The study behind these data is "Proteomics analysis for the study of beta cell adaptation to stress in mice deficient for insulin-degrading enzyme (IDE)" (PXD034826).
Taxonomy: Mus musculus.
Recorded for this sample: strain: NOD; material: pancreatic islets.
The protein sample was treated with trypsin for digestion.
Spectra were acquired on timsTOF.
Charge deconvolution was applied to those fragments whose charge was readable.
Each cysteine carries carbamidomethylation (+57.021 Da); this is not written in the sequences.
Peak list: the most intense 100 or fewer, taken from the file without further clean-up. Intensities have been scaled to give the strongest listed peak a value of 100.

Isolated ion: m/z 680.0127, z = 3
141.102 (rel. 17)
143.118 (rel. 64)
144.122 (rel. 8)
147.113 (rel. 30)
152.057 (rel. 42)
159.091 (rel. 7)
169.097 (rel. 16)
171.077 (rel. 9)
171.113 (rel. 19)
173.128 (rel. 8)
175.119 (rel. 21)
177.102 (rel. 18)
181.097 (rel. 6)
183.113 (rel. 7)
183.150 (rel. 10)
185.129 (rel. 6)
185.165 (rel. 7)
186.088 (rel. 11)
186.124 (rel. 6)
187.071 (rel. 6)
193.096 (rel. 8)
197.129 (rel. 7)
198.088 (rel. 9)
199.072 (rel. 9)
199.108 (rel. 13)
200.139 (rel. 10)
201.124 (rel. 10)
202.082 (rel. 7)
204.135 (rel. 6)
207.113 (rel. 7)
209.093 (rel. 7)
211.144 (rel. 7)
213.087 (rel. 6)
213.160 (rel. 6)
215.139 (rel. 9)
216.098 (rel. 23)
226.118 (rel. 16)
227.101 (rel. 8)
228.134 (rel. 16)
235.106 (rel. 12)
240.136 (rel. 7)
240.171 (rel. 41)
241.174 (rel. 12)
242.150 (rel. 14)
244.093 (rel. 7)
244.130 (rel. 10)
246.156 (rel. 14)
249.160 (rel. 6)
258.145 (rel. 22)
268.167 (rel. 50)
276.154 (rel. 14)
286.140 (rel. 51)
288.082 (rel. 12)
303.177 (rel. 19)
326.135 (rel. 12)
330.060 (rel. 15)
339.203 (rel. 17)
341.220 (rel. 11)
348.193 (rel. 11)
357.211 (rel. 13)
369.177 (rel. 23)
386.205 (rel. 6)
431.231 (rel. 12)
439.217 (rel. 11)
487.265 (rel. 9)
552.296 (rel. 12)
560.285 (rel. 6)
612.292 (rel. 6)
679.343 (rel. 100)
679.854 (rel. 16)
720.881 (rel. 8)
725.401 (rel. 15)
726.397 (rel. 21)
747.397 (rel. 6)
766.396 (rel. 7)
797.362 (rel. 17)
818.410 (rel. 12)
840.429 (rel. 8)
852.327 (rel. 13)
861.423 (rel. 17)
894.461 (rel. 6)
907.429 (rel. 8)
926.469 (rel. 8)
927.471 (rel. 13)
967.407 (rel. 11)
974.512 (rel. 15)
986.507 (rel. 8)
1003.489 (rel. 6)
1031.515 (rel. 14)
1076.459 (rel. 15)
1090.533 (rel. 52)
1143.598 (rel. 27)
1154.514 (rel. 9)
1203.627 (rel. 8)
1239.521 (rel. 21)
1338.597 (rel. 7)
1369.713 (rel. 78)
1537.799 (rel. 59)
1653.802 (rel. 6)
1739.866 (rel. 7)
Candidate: LGQSDPAPLQHQVDIYQ(deam)K
Assignment confidence: 0.99
Formula: C90H140N24O30; Calculated monoisotopic mass: 2037.0167 Da; Precursor mass error: -0.2 ppm; Intensity explained: 27%; Bond coverage: 13 of 17; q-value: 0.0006; Stretches of unproven order: L1-G2, P8-Q10, V13-D14
Interpreted peaks: 147.113: y1; 276.154: y2; 439.217: y3; 552.296: y4; 766.396: y6; 894.461: y7; 1031.515: y8; 1369.713: y11; 720.881: y12^2; 1537.799: y13; 1739.866: y15; 171.113: b2; 386.205: b4; 258.145: y2-H2O; 818.410: y14-NH3^2; 861.423: y15-H2O^2; 369.177: b4-NH3; 143.118: a2; 339.203: int. PLQ; 144.122: a2+i